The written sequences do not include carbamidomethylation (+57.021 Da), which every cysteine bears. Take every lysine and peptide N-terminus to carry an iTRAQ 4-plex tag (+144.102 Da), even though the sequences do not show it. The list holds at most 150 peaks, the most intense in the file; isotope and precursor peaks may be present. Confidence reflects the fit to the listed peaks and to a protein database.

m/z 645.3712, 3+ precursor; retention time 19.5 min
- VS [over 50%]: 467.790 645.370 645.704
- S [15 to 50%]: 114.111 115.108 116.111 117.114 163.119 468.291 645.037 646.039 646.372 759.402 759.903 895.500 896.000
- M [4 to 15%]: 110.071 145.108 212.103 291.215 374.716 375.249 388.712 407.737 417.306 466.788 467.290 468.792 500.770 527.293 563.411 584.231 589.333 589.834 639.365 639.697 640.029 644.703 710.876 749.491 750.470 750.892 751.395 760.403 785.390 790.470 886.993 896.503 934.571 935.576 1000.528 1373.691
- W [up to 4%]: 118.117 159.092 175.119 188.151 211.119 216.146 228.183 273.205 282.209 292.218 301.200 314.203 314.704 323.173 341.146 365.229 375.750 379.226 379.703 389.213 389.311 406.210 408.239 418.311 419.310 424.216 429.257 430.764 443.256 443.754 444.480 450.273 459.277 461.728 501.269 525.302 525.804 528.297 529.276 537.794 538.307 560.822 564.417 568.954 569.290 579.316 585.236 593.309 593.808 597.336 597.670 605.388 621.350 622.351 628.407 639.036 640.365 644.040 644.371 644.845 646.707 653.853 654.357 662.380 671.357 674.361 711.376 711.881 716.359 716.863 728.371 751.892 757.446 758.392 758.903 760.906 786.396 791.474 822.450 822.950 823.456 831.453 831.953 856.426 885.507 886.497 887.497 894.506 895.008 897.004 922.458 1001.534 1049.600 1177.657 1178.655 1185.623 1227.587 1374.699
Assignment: KPNEGADGQWKK
Assignment confidence: 99%
PTMs: only the fixed ones; Elemental formula: C75[13C]12H140N22[15N]4O23; Monoisotopic mass: 1933.0869 Da; Precursor mass error: +2.5 ppm; Bonds covered: 11 of 11; Precursor neutral mass: 1933.092 Da; Residues the ladder does not order: none
Ion assignments: 291.22 is y1, 563.41 is y2, 282.21 is y2^2, 749.49 is y3, 375.25 is y3^2, 934.57 is y5, 467.79 is y5^2, 1049.60 is y6, 525.30 is y6^2, 560.82 is y7^2, 1177.66 is y8, 589.33 is y8^2, 653.85 is y9^2, 710.88 is y10^2, 759.40 is y11^2, 417.31 is b1, 628.41 is b3, 757.45 is b4, 379.23 is b4^2, 407.74 is b5^2, 885.51 is b6, 443.26 is b6^2, 1000.53 is b7, 500.77 is b7^2, 529.28 is b8^2, 593.31 is b9^2, 822.45 is b11^2, 273.21 is y1-H2O, 430.76 is y4-NH3^2, 459.28 is y5-NH3^2, 750.89 is y11-NH3^2, 389.31 is a1, 639.37 is prec-H2O^3, 639.70 is prec-NH3^3, 645.37 is prec^3, 212.10 is int(PN), 341.15 is int(PNE), 584.23 is int(PNEGAD), 159.09 is imm. W, 145.11 is cleaved tag, 114.11 is tag reporter, 115.11 is tag reporter, 116.11 is tag reporter, 117.11 is tag reporter, 118.12 is tag reporter+i, 292.22 is y1+i, 375.75 is y3^2+i, 408.24 is b5^2+i, 418.31 is b1+i, 419.31 is b1+2i, 443.75 is b6^2+i, 468.29 is y5^2+i, 468.79 is y5^2+2i, 501.27 is b7^2+i, 525.80 is y6^2+i, 564.42 is y2+i, 585.24 is int(PNEGAD)+i, 589.83 is y8^2+i, 593.81 is b9^2+i, 640.03 is prec-NH3^3+i, 640.37 is prec-NH3^3+2i, 645.70 is prec^3+i, 646.04 is prec^3+2i, 646.37 is prec^3+3i, 654.36 is y9^2+i, 711.38 is y10^2+i, 711.88 is y10^2+2i, 751.40 is y11-NH3^2+i, 751.89 is y11-NH3^2+2i, 759.90 is y11^2+i, 760.40 is y11^2+2i, 760.91 is y11^2+3i, 822.95 is b11^2+i, 823.46 is b11^2+2i, 935.58 is y5+i, 1001.53 is b7+i, 1178.66 is y8+i

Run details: Species sampled: Homo sapiens. The sample: strain: HCT116; material: cells; health: colorectal cancer; itraq mix: metastatic clone (116, 117) vs non-metastatic parent clone (114, 115). Proteins were digested with trypsin. Analysis was carried out on LTQ Orbitrap Velos.